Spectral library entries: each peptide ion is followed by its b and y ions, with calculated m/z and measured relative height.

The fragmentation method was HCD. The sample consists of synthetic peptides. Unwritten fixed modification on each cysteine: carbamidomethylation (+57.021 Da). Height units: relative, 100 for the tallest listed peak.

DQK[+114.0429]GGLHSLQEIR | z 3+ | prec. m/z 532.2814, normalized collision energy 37
BEGIN PEAKS
mz:175.119 ab:22 "y1+"
mz:244.093 ab:17 "b2+"
mz:288.203 ab:44 "y2+"
mz:417.246 ab:9 "y3+"
mz:441.743 ab:28 "y7++"
mz:486.231 ab:5 "b3+"
mz:545.304 ab:32 "y4+"
mz:555.307 ab:33 "y10++"
mz:658.388 ab:39 "y5+"
mz:676.376 ab:12 "y11++"
mz:713.358 ab:4 "b6+"
mz:745.420 ab:100 "y6+"
mz:882.479 ab:29 "y7+"
mz:1109.606 ab:12 "y10+"
END PEAKS

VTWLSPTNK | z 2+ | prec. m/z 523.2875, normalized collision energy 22
BEGIN PEAKS
mz:147.113 ab:14 "y1+"
mz:201.123 ab:71 "b2+"
mz:261.156 ab:14 "y2+"
mz:387.203 ab:21 "b3+"
mz:423.229 ab:93 "y7++"
mz:459.256 ab:29 "y4+"
mz:473.753 ab:36 "y8++"
mz:500.287 ab:21 "b4+"
mz:546.288 ab:100 "y5+"
mz:587.319 ab:7 "b5+"
mz:659.372 ab:57 "y6+"
mz:845.452 ab:100 "y7+"
mz:946.499 ab:14 "y8+"
END PEAKS

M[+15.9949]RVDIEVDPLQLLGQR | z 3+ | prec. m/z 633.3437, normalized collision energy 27
BEGIN PEAKS
mz:175.119 ab:8 "y1+"
mz:237.145 ab:1 "y4++"
mz:293.687 ab:1 "y5++"
mz:303.178 ab:5 "y2+"
mz:316.165 ab:1 "b5++"
mz:357.716 ab:4 "y6++"
mz:360.199 ab:72 "y3+"
mz:380.687 ab:18 "b6++"
mz:403.212 ab:1 "b3+"
mz:414.259 ab:2 "y7++"
mz:430.221 ab:9 "b7++"
mz:462.785 ab:100 "y8++"
mz:473.283 ab:58 "y4+"
mz:487.734 ab:24 "b8++"
mz:518.239 ab:13 "b4+"
mz:520.298 ab:15 "y9++"
mz:536.261 ab:37 "b9++"
mz:569.833 ab:1 "y10++"
mz:586.367 ab:64 "y5+"
mz:592.803 ab:8 "b10++"
mz:631.323 ab:28 "b5+"
mz:656.832 ab:18 "b11++"
mz:713.374 ab:17 "b12++"
mz:714.426 ab:79 "y6+"
mz:760.366 ab:67 "b6+"
mz:827.510 ab:14 "y7+"
mz:859.434 ab:27 "b7+"
mz:924.562 ab:55 "y8+"
mz:974.461 ab:88 "b8+"
mz:1039.589 ab:17 "y9+"
mz:1138.658 ab:3 "y10+"
mz:1184.598 ab:10 "b10+"
mz:1312.657 ab:3 "b11+"
END PEAKS

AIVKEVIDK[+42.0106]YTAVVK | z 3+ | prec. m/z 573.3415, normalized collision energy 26
BEGIN PEAKS
mz:147.113 ab:15 "y1+"
mz:185.128 ab:25 "b2+"
mz:246.181 ab:15 "y2+"
mz:259.171 ab:1 "y5++"
mz:284.197 ab:6 "b3+"
mz:340.703 ab:5 "y6++"
mz:345.250 ab:6 "y3+"
mz:377.247 ab:1 "b7++"
mz:416.287 ab:12 "y4+"
mz:425.755 ab:16 "y7++"
mz:483.269 ab:16 "y8++"
mz:517.334 ab:47 "y5+"
mz:519.813 ab:9 "b9++"
mz:539.811 ab:5 "y9++"
mz:541.334 ab:8 "b5+"
mz:640.403 ab:57 "b6+"
mz:651.869 ab:4 "b11++"
mz:680.398 ab:71 "y6+"
mz:717.914 ab:21 "y12++"
mz:753.487 ab:18 "b7+"
mz:767.448 ab:100 "y13++"
mz:823.990 ab:2 "y14++"
mz:850.503 ab:18 "y7+"
mz:868.514 ab:18 "b8+"
mz:965.530 ab:39 "y8+"
mz:1038.619 ab:14 "b9+"
mz:1078.614 ab:6 "y9+"
mz:1177.683 ab:2 "y10+"
mz:1306.725 ab:6 "y11+"
mz:1373.767 ab:1 "b12+"
END PEAKS

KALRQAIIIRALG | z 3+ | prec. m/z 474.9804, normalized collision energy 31
BEGIN PEAKS
mz:321.719 ab:2 "y6++"
mz:334.714 ab:5 "b6++"
mz:391.256 ab:8 "b7++"
mz:416.262 ab:4 "y4+"
mz:447.798 ab:1 "b8++"
mz:529.346 ab:21 "y5+"
mz:555.859 ab:3 "y10++"
mz:612.401 ab:30 "y11++"
mz:642.430 ab:33 "y6+"
mz:647.919 ab:100 "y12++"
mz:668.420 ab:4 "b6+"
mz:755.514 ab:5 "y7+"
mz:781.504 ab:4 "b7+"
mz:826.551 ab:2 "y8+"
mz:954.609 ab:2 "y9+"
END PEAKS

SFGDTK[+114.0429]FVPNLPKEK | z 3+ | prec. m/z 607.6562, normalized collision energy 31
BEGIN PEAKS
mz:147.113 ab:4 "y1+"
mz:235.108 ab:20 "b2+"
mz:276.155 ab:4 "y2+"
mz:292.129 ab:3 "b3+"
mz:404.250 ab:4 "y3+"
mz:407.156 ab:3 "b4+"
mz:413.245 ab:49 "y7++"
mz:449.209 ab:2 "b7++"
mz:462.779 ab:1 "y8++"
mz:501.303 ab:49 "y4+"
mz:508.204 ab:3 "b5+"
mz:614.387 ab:10 "y5+"
mz:657.382 ab:4 "y10++"
mz:707.906 ab:7 "y11++"
mz:728.430 ab:11 "y6+"
mz:750.342 ab:6 "b6+"
mz:765.420 ab:3 "y12++"
mz:773.407 ab:1 "b13++"
mz:793.930 ab:25 "y13++"
mz:825.483 ab:100 "y7+"
mz:897.410 ab:19 "b7+"
mz:924.551 ab:10 "y8+"
mz:996.479 ab:10 "b8+"
mz:1071.620 ab:8 "y9+"
mz:1207.574 ab:1 "b10+"
END PEAKS